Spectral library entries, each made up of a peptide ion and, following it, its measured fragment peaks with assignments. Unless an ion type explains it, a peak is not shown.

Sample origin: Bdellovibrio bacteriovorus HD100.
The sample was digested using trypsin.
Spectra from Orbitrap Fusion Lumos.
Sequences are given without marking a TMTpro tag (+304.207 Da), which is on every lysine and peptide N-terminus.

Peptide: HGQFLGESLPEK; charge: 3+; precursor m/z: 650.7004
m/z:677.41, abundance:1.00, assignment:y3 | m/z:387.71, abundance:0.77, assignment:b4(2+) | m/z:314.18, abundance:0.65, assignment:b3(2+) | m/z:451.32, abundance:0.55, assignment:y1 |
m/z:580.36, abundance:0.25, assignment:y2 | m/z:444.26, abundance:0.22, assignment:b5(2+) | m/z:472.77, abundance:0.22, assignment:b6(2+) | m/z:627.35, abundance:0.21, assignment:b3 |
m/z:442.27, abundance:0.18, assignment:b1 | m/z:571.80, abundance:0.18, assignment:b8-18(2+) | m/z:339.21, abundance:0.18, assignment:y3(2+) | m/z:774.42, abundance:0.15, assignment:b4 |
m/z:537.79, abundance:0.12, assignment:b7(2+)+i | m/z:537.29, abundance:0.12, assignment:b7(2+) | m/z:499.29, abundance:0.09, assignment:b2 | m/z:580.80, abundance:0.08, assignment:b8(2+) |
m/z:523.29, abundance:0.07, assignment:y7-18(2+) | m/z:887.50, abundance:0.06, assignment:b5 | m/z:944.53, abundance:0.06, assignment:b6 | m/z:746.43, abundance:0.06, assignment:a4 |
m/z:1073.58, abundance:0.05, assignment:b7 | m/z:790.50, abundance:0.04, assignment:y4
Posterior probability: 0.99

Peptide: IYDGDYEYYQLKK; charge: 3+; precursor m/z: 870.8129
m/z:418.30, abundance:1.00, assignment:b1 | m/z:451.32, abundance:0.88, assignment:y1 | m/z:1160.54, abundance:0.75, assignment:b7 | m/z:868.44, abundance:0.64, assignment:b5 |
m/z:696.39, abundance:0.62, assignment:b3 | m/z:305.21, abundance:0.54, assignment:cleaved tag | m/z:883.62, abundance:0.52, assignment:y2 | m/z:1323.60, abundance:0.29, assignment:b8 |
m/z:1287.83, abundance:0.28, assignment:y5 | m/z:1031.50, abundance:0.27, assignment:b6 | m/z:581.36, abundance:0.25, assignment:b2 | m/z:498.85, abundance:0.24, assignment:y3(2+) |
m/z:1080.57, abundance:0.23, assignment:b12(2+) | m/z:390.30, abundance:0.20, assignment:a1 | m/z:958.03, abundance:0.20, assignment:y10(2+) | m/z:996.70, abundance:0.20, assignment:y3 |
m/z:725.95, abundance:0.19, assignment:y6(2+) | m/z:442.31, abundance:0.18, assignment:y2(2+) | m/z:753.41, abundance:0.17, assignment:b4 | m/z:1486.67, abundance:0.16, assignment:b9 |
m/z:1097.06, abundance:0.14, assignment:y12(2+) | m/z:1124.77, abundance:0.14, assignment:y4 | m/z:562.89, abundance:0.13, assignment:y4(2+)
Posterior probability: 0.99

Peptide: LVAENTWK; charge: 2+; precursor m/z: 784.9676
m/z:451.32, abundance:1.00, assignment:y1 | m/z:418.30, abundance:0.82, assignment:b1 | m/z:305.21, abundance:0.47, assignment:cleaved tag | m/z:1151.64, abundance:0.38, assignment:y7 |
m/z:517.37, abundance:0.37, assignment:b2 | m/z:738.45, abundance:0.35, assignment:y3 | m/z:1052.57, abundance:0.35, assignment:y6 | m/z:637.40, abundance:0.34, assignment:y2 |
m/z:852.49, abundance:0.33, assignment:y4 | m/z:588.40, abundance:0.32, assignment:b3 | m/z:932.54, abundance:0.32, assignment:b6 | m/z:717.44, abundance:0.26, assignment:b4 |
m/z:390.30, abundance:0.26, assignment:a1 | m/z:831.49, abundance:0.19, assignment:b5 | m/z:776.46, abundance:0.15, assignment:precursor-17(2+)
Posterior probability: 0.99